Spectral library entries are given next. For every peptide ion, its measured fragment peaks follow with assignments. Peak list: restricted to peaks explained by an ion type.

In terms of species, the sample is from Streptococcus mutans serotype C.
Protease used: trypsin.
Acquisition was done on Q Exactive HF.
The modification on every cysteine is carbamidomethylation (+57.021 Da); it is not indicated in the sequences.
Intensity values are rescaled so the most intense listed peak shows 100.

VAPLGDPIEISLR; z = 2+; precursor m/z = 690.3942
143.118=5 "a2"
171.113=5 "b2"
175.119=19 "y1"
268.165=13 "b3"
375.235=3 "y3"
383.190=34 "int PLGD"
488.316=4 "y4"
605.346=19 "y11^2+"
617.356=4 "y5"
827.496=100 "y7"
942.522=10 "y8"
999.543=57 "y9"
1112.623=23 "y10"
1209.683=4 "y11"
ID confidence: 0.90